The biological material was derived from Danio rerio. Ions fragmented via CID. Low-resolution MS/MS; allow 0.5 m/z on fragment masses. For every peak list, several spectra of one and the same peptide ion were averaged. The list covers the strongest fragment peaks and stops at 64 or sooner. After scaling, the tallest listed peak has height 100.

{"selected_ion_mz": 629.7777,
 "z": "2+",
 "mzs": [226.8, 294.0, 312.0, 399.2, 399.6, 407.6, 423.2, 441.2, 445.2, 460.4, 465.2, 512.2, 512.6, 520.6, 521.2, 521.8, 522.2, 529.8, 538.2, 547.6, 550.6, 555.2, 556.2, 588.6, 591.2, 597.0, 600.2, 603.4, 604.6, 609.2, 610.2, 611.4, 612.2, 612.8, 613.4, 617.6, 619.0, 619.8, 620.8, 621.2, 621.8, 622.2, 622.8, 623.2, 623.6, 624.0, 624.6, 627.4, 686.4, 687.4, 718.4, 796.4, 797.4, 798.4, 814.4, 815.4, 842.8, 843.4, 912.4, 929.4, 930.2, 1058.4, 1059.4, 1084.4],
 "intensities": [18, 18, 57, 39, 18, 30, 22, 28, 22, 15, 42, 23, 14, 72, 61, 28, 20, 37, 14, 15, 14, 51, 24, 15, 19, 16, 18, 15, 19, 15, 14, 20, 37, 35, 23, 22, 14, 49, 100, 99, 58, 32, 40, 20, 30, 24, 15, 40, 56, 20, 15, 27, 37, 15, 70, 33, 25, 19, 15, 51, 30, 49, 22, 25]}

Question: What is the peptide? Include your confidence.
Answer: SLEDQMNEHR
Conf.: high
Could also be: none found

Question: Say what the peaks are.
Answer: 441.2 y3, 555.2 y4, 686.4 y5, 814.4 y6, 407.6 y6^2, 929.4 y7, 465.2 y7^2, 1058.4 y8, 529.8 y8^2, 445.2 b4, 1084.4 b9, 423.2 y3-18, 538.2 y4-17, 796.4 y6-18, 912.4 y7-17, 312.0 y2 or b3-18, 620.8 parent-18^2, 687.4 y5 13C, 815.4 y6 13C, 1059.4 y8 13C